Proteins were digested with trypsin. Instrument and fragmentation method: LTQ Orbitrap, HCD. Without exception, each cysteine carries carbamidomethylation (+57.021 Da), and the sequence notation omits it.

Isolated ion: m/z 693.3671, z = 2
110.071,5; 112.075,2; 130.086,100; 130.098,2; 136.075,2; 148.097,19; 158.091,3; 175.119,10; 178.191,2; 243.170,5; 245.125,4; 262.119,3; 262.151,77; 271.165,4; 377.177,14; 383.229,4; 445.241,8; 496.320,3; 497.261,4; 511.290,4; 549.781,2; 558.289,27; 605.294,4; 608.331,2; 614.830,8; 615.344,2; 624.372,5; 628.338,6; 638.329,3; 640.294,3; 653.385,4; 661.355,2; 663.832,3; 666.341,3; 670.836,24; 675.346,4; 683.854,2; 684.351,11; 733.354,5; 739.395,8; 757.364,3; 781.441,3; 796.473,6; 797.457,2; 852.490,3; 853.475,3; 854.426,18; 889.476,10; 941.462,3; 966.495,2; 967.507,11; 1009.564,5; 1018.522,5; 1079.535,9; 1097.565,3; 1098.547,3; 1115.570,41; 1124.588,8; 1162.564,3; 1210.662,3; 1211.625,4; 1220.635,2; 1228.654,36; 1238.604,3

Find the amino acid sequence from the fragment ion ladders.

The precursor sits at m/z 693.3671 with charge 2+, so the neutral mass is 1384.720 Da.

y ladder, read from the C-terminal end, beginning with water plus a proton (19.018):
y1 175.119: +156.101 = R
y2 262.151: +87.032 = S
y3 377.177: +115.026 = D
y5 605.294: +228.117 = possibly D + L/I, or E + V (order not shown)
y6 733.354: +128.060 = Q
y7 889.476: +156.122 = K(+28.03)
y8 1018.522: +129.046 = E
y9 1115.570: +97.048 = P
y10 1228.654: +113.084 = L/I
Delta (MH+ - last y): 157.07 = E with the terminal +28.03

b ions read from the N-terminal end; the starting point is a proton (1.007):
b2 271.165: +270.158 = possibly N + R (order not shown)
b4 497.261: +226.096 = possibly E + P (order not shown)
b5 653.385: +156.124 = K(+28.03)
b6 781.441: +128.056 = Q
b8 1009.564: +228.123 = possibly D + L/I, or E + V (order not shown)
b9 1124.588: +115.024 = D
b10 1211.625: +87.037 = S
Between the last b ion and the whole peptide (MH+ - H2O): 156.09 = R

What the steps support is [Dimethyl]-ELPEK[Dimethyl]Q[gap 228.123]DSR; they leave the rest open. L = Leu or Ile.

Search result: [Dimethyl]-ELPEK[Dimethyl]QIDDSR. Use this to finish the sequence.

- ID: calculated 228.111, observed 228.123
Whole peptide: calculated 1384.720 Da, measured 1384.720.

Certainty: 90%
Interpreted peaks: 130.09: a1; 158.09: y1-NH3; 175.12: y1; 243.17: a2; 245.13: y2-NH3; 262.15: y2; 271.17: b2; 377.18: y3; 383.23: internal PEK[Dimethyl]; 445.24: y7++; 497.26: b4; 511.29: internal PEK[Dimethyl]Q; 549.78: y9-NH3++; 558.29: y9++; 605.29: y5; 614.83: y10++; 624.37: internal PEK[Dimethyl]QI; 653.39: b5; 733.35: y6; 739.40: internal PEK[Dimethyl]QID; 781.44: b6; 889.48: y7; 1009.56: b8; 1018.52: y8; 1097.57: y9-H2O; 1098.55: y9-NH3; 1115.57: y9; 1124.59: b9; 1211.63: b10; 1228.65: y10